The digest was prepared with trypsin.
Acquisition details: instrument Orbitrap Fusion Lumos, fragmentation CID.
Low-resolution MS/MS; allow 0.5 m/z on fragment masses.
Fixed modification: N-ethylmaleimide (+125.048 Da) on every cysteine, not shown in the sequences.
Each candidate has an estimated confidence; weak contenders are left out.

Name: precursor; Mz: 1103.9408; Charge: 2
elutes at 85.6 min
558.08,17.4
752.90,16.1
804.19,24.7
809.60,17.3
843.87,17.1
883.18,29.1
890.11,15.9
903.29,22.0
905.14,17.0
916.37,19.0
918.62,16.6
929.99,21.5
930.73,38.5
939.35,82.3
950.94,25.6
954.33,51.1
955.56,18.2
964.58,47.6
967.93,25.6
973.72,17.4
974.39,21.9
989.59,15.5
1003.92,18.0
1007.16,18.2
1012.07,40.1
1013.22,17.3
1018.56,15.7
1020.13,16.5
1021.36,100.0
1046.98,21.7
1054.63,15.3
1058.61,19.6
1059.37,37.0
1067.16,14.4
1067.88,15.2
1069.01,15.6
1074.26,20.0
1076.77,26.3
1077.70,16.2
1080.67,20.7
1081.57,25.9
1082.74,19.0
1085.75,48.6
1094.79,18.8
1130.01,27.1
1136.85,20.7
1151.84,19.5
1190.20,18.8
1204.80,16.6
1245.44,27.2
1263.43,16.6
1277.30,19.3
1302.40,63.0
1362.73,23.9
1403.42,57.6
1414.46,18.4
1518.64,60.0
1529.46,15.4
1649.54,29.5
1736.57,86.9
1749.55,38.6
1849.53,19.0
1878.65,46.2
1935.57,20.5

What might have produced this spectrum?
IEDISMDTGDAEHDGYEYF (99%)

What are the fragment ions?
ion	m/z
y8	1059.37
y10	1245.44
y11	1302.40
y12	1403.42
y13	1518.64
y14	1649.54
y15	1736.57
y16	1849.53
b5	558.08
b7	804.19
b12	1277.30
b13	1414.46
b14	1529.46
b16	1749.55
b17	1878.65
b18++	1021.36
precursor-H2O++	1094.79

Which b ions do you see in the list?
b5, b7, b12, b13, b14, b16, b17 and b18.

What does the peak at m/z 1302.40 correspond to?
The peak at m/z 1302.40 comes from y11, that is, the last 11 residues (GDAEHDGYEYF), charge 1+.

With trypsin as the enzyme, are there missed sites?
Zero missed sites.

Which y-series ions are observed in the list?
y8, y10, y11, y12, y13, y14, y15 and y16.